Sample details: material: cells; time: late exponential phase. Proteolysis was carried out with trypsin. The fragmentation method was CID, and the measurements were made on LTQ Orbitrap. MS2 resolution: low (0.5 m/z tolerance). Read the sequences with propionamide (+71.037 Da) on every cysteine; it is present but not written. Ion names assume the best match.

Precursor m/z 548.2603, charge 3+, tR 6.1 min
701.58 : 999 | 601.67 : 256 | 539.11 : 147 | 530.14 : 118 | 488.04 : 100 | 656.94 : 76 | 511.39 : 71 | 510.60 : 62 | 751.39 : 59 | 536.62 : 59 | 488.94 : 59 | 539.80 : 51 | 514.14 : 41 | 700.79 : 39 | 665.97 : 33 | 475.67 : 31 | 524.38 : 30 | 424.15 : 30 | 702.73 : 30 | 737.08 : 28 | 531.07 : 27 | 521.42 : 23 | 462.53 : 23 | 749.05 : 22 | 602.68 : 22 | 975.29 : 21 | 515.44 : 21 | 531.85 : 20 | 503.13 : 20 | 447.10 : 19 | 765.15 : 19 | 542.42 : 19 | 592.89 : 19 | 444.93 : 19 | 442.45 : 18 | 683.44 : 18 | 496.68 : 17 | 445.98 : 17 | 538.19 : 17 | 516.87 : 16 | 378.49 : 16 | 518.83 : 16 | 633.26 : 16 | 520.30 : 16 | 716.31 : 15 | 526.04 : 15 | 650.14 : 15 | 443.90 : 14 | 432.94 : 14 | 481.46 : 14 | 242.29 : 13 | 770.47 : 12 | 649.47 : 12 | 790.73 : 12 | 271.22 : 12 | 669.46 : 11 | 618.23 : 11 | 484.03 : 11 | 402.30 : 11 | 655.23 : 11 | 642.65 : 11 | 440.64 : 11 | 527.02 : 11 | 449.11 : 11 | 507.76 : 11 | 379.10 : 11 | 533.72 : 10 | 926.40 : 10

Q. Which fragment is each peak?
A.
y_7+	751.39
y_9+	975.29
y_9++	488.04
y_11++	601.67
y_12++	665.97
y_13++	701.58
b_5+	539.11
b_14++	749.05
y_12-H2O++	656.94
b_5-H2O+	521.42

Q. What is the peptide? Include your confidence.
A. {"LKAEPESHGCAACGK": "almost certain, 99%"}

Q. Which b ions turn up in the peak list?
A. b5 and b14.